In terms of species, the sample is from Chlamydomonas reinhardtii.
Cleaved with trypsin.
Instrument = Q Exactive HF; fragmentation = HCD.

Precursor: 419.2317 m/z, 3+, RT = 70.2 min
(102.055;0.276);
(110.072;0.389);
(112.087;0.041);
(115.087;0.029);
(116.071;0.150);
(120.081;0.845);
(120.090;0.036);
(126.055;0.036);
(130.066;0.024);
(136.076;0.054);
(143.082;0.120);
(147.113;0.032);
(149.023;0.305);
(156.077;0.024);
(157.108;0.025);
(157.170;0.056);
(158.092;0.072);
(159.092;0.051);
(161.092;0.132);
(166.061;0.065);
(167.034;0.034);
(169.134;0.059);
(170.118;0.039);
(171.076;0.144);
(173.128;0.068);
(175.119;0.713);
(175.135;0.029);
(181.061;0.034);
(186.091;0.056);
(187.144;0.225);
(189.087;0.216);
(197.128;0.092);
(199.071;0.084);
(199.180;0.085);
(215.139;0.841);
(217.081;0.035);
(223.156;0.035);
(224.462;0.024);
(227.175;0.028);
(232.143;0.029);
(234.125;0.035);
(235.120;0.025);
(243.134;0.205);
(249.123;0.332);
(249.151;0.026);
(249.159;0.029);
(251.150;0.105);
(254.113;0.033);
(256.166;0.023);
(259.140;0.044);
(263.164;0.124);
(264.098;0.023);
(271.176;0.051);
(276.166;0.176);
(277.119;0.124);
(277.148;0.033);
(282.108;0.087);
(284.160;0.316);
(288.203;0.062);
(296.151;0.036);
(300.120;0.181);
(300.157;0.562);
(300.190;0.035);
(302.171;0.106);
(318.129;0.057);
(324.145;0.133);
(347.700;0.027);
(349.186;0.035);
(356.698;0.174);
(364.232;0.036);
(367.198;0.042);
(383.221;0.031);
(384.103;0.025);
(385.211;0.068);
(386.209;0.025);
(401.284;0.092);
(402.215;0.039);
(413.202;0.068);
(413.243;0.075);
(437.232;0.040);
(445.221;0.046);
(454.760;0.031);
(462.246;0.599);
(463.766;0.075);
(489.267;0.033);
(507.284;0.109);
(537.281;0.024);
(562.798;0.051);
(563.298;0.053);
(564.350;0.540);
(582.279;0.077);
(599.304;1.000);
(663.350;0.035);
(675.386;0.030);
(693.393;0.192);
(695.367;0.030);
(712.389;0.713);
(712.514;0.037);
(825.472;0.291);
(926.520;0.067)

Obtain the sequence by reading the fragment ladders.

Precursor at m/z 419.2317 and 3+, hence neutral mass 1254.673 Da.

Start at 19.018 (water plus a proton) and follow the y series from the C-terminus:
y1 175.119: +156.101 = R
y2 276.166: +101.047 = T
y3 462.246: +186.080 = W
y4 599.304: +137.058 = H
y5 712.389: +113.085 = L/I
y6 825.472: +113.083 = L/I
y7 926.520: +101.048 = T
From the final y ion to the whole peptide (MH+): 329.16 = an unread stretch

That gives [329.16 Da]TLLHWTR; these steps do not settle the rest. Read L as L or I.

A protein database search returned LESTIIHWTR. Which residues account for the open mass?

329.16 Da is LES, whose residues add up to 329.159.
Total: 1254.672 Da calculated, 1254.673 Da from the precursor.

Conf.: 0.99
Ion assignments:
- 175.119: y1
- 276.166: y2
- 462.246: y3
- 599.304: y4
- 300.157: y4^2
- 712.389: y5
- 356.698: y5^2
- 825.472: y6
- 413.243: y6^2
- 926.520: y7
- 463.766: y7^2
- 507.284: y8^2
- 243.134: b2
- 157.108: y1-H2O
- 158.092: y1-NH3
- 259.140: y2-NH3
- 445.221: y3-NH3
- 582.279: y4-NH3
- 695.367: y5-NH3
- 454.760: y7-H2O^2
- 562.798: y9-H2O^2
- 413.202: b4-H2O
- 215.139: a2
- 302.171: a3
- 161.092: int(ST-CO)
- 171.076: int(ST-H2O)
- 189.087: int(ST)
- 199.071: int(ES-H2O)
- 199.180: int(II-CO)
- 217.081: int(ES)
- 223.156: int(IH-CO)
- 227.175: int(II)
- 251.150: int(IH)
- 296.151: int(HW-CO)
- 300.120: int(EST-H2O)
- 318.129: int(EST)
- 324.145: int(HW)
- 364.232: int(IIH)
- 437.232: int(IHW)
- 102.055: E immonium
- 110.072: H immonium
- 112.087: R-NH3 immonium
- 159.092: W immonium
- 563.298: y9-H2O^2 iso1